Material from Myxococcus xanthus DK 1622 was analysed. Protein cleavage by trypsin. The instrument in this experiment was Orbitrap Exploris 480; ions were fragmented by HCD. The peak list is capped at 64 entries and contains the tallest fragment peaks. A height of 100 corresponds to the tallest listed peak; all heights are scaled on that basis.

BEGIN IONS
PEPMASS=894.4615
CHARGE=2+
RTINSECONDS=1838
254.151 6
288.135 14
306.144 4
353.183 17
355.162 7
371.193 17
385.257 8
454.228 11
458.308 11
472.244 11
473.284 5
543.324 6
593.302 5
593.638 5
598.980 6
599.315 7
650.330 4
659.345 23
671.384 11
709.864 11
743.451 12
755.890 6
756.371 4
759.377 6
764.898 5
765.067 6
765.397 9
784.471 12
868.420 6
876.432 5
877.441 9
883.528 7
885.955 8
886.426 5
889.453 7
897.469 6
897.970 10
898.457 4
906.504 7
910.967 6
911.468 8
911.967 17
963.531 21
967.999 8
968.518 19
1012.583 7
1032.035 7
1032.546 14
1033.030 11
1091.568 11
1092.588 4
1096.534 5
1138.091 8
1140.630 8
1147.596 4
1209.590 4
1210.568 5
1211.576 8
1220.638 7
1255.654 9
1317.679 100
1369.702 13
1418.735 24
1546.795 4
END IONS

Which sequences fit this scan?
1. GTFLNDQEVLQASPLR (highly likely)

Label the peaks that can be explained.
b3-18 (288.135), b3 (306.144), y3 (385.257), y5 (543.324), y6 (671.384), y7 (784.471), y8 (883.528), p-17(2+) (885.955), y9 (1012.583), y10 (1140.630), y11 (1255.654), y12 (1369.702)

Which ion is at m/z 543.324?
m/z 543.324 is identified as y5, representing the last 5 residues (ASPLR), charge 1+.

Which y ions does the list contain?
y3, y5, y6, y7, y8, y9, y10, y11 and y12.

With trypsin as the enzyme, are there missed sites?
No site was missed.

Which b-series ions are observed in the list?
b3.